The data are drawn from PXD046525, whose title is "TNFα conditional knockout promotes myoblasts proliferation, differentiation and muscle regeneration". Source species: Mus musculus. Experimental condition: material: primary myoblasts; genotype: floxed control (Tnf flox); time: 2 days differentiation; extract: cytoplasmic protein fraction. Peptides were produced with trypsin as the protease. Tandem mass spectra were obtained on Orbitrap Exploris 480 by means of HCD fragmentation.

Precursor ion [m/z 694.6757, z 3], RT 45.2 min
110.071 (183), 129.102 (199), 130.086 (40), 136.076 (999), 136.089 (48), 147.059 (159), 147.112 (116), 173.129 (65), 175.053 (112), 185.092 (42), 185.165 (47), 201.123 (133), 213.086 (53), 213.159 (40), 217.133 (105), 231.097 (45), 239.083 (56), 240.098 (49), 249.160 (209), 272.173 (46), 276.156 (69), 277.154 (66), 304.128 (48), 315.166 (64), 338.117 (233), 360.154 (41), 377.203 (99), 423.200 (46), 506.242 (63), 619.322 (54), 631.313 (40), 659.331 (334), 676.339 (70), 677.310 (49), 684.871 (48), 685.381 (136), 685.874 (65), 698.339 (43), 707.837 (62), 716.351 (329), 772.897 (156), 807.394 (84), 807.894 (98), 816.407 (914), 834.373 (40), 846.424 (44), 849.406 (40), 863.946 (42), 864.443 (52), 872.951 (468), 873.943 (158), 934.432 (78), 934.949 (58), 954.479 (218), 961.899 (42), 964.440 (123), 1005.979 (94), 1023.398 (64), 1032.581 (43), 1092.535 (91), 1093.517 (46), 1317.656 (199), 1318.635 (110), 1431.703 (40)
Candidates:
1. ACYLSINPQKDETLETEK [99%]
Modified residues: none; Molecular formula: C89H144N22O33S; Monoisotopic mass: 2080.9987 Da; Explained intensity: 76%; Bonds covered: 15 of 17; Protein match: Alpha-centractin (Actr1a, P61164); Species: Mus musculus; Stretches of unproven order: P8-Q9, E12-T13
What each peak is:
y1: 147.112
y2: 276.156
y3: 377.203
y4: 506.242
y5: 619.322
y7: 849.406
y8: 964.440
y9: 1092.535
y11: 1317.656
y11++: 659.331
y12: 1431.703
y12++: 716.351
y13++: 772.897
y14++: 816.407
y15++: 872.951
y16++: 954.479
y17++: 1005.979
b2: 175.053
b3: 338.117
y1-H2O: 129.102
y1-NH3: 130.086
y12-NH3++: 707.837
y14-H2O++: 807.394
y14-NH3++: 807.894
y15-H2O++: 863.946
y15-NH3++: 864.443
a2: 147.059
LS-CO internal: 173.129
LS internal: 201.123
ET-H2O internal: 213.086
ET internal: 231.097
YL-CO internal: 249.160
YL internal: 277.154
SIN internal: 315.166
immonium Y: 136.076